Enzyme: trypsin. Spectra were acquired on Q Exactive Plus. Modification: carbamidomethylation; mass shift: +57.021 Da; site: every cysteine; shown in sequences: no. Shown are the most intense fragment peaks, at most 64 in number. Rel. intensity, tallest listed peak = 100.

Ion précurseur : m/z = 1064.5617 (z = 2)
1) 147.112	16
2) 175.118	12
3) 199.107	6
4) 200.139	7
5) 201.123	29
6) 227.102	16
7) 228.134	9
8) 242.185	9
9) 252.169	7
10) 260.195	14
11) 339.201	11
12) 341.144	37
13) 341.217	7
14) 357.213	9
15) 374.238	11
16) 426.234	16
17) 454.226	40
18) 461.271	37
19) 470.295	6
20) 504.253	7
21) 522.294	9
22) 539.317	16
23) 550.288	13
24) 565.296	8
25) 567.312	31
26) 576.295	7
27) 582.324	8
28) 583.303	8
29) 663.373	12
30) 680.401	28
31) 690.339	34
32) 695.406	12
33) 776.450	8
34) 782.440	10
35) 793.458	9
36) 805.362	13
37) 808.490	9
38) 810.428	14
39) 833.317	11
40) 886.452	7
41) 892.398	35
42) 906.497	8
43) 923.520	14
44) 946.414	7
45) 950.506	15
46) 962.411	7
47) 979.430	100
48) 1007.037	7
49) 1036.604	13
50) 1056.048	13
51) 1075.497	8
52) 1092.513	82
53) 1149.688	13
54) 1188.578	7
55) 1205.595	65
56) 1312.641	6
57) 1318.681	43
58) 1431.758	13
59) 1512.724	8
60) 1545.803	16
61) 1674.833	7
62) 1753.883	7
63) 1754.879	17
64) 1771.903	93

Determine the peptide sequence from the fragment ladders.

With m/z 1064.5617 and charge 2+, the precursor has a neutral mass of 2127.109 Da.

Take water plus a proton (19.018) as the start and read the y series from the C-terminus:
y1 147.112: +128.094 = K
y2 260.195: +113.083 = L/I
y3 374.238: +114.043 = N
y4 461.271: +87.033 = S
y5 576.295: +115.024 = D
y6 690.339: +114.044 = N
y7 805.362: +115.023 = D
y8 892.398: +87.036 = S
y9 979.430: +87.032 = S
y10 1092.513: +113.083 = L/I
y11 1205.595: +113.082 = L/I
y12 1318.681: +113.086 = L/I
y13 1431.758: +113.077 = L/I
y14 1545.803: +114.045 = N
y15 1674.833: +129.030 = E
y16 1771.903: +97.070 = P
What is left from the last y ion to MH+: 356.21 = a gap of unknown composition

The b ladder begins at 1.007 (a proton) and is read from the N-terminus:
b(n) 357.213: +356.206 = a gap of unknown composition
b(n) 583.303: +226.090 = a gap (could be E + P, in either order)
b(n) 810.428: +227.125 = a gap (could be A + R, or L/I + N, or Q + V, in either order)
b(n) 923.520: +113.092 = L/I
b(n) 1036.604: +113.084 = L/I
b(n) 1149.688: +113.084 = L/I
b(n) 1754.879: +605.191 = a gap of unknown composition
The gap from the last b ion to the whole peptide (MH+, less water) is 355.23, which corresponds to a gap of unknown composition

From these steps alone: {356.206}PENLLLLSSDNDSNLK. L stands for leucine or isoleucine, which have the same mass.

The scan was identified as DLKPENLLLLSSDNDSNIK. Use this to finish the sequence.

The gap of 356.206 is DLK, calculated 356.206.
Its calculated mass is 2127.106 Da, and the precursor gives 2127.109.

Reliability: very high
Marked peaks:
147.112	y1
199.107	internal-PE-CO
200.139	internal-NL-CO
201.123	a2
227.102	internal-PE
228.134	internal-NL
242.185	y2-H2O
260.195	y2
339.201	b3-H2O
341.144	internal-PEN
341.217	internal-NLL
357.213	b3
374.238	y3
454.226	internal-PENL
461.271	y4
565.296	b5-H2O
567.312	internal-PENLL
576.295	y5
583.303	b5
690.339	y6
782.440	a7
805.362	y7
810.428	b7
886.452	y16^2
892.398	y8
906.497	b8-NH3
923.520	b8
950.506	y17^2
962.411	y9-NH3
979.430	y9
1007.037	y18^2
1036.604	b9
1056.048	precursor-NH3^2
1075.497	y10-NH3
1092.513	y10
1149.688	b10
1188.578	y11-NH3
1205.595	y11
1318.681	y12
1431.758	y13
1545.803	y14
1674.833	y15
1753.883	y16-H2O
1754.879	b16
1771.903	y16